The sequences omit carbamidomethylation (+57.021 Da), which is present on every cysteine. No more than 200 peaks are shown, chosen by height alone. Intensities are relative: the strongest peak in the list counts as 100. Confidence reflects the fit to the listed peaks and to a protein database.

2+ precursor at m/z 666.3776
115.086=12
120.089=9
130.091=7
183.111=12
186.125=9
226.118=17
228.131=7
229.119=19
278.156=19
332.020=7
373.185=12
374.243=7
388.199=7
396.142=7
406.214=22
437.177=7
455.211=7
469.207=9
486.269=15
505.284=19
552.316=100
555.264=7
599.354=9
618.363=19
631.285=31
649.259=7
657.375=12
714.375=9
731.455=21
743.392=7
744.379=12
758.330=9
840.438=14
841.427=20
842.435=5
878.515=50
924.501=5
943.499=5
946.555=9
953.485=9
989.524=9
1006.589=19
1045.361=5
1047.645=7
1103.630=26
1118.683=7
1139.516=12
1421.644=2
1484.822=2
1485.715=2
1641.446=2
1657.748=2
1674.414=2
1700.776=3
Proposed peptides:
  LDPQFLLVQMK (confidence 90%)
Modified residues: none | Molecular formula: C62H102N14O16S | Theoretical neutral mass: 1330.7319 Da | Error: +6.6 ppm | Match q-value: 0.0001 | Residues the ladder does not order: L1-D2, M10-K11
Identified fragments: 226.118: internal-PQ, 229.119: b2, 278.156: y2, 373.185: internal-PQF, 374.243: internal-FLL, 388.199: y3-H2O, 406.214: y3, 486.269: internal-PQFL, 505.284: y4, 552.316: y9++, 599.354: internal-PQFLL, 618.363: y5, 657.375: precursor-H2O++, 714.375: b6, 731.455: y6, 878.515: y7, 1006.589: y8, 1103.630: y9

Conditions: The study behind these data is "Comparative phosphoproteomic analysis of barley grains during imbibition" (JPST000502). Conditions of this sample: organism: Hordeum vulgare; strain: Golden Promise; material: embryo; extract: phosphopeptide enrichment (HAMMOC, titania). Digested with trypsin. The data come from TripleTOF 5600.